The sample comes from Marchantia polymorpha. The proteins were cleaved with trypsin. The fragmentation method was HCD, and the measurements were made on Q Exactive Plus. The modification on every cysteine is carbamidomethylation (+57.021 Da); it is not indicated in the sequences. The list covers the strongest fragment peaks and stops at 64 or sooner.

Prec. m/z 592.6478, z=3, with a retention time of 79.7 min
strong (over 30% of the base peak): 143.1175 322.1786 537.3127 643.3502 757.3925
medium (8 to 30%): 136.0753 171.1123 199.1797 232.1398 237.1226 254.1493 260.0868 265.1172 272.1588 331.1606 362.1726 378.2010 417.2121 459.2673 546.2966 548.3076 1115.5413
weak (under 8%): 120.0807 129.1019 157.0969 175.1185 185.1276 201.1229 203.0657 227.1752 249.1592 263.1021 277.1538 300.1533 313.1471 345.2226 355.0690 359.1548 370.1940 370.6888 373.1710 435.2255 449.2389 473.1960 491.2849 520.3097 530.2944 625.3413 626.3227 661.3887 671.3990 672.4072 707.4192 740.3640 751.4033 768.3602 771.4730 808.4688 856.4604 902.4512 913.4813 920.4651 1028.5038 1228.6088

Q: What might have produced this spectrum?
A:
1. AVTYLISDGVNPSNIGR (confidence 0.99)

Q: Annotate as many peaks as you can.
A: 175.1185: y1 +R, 232.1398: y2 +G, 345.2226: y3 +I, 459.2673: y4 +N, 546.2966: y5 +S, 643.3502: y6 +P, 322.1786: y6²⁺, 757.3925: y7 +N, 856.4604: y8 +V, 913.4813: y9 +G, 1028.5038: y10 +D, 1115.5413: y11 +S, 171.1123: b2 +AV, 272.1588: b3 +T, 435.2255: b4 +Y, 548.3076: b5 +L, 661.3887: b6 +I, 920.4651: b9 +SDG, 625.3413: y6-H2O, 626.3227: y6-NH3, 740.3640: y7-NH3, 370.1940: y7-H2O²⁺, 370.6888: y7-NH3²⁺, 254.1493: b3-H2O, 417.2121: b4-H2O, 530.2944: b5-H2O, 902.4512: b9-H2O, 143.1175: a2, 520.3097: a5, 129.1019: internal GV-CO, 157.0969: internal GV, 199.1797: internal LI-CO, 201.1229: internal VT, 203.0657: internal SD, 227.1752: internal LI, 237.1226: internal TY-CO, 249.1592: internal YL-CO, 260.0868: internal SDG, 265.1172: internal TY, 277.1538: internal YL, 359.1548: internal SDGV, 373.1710: internal ISDG, 378.2010: internal TYL, 491.2849: internal TYLI, 136.0753: Y immonium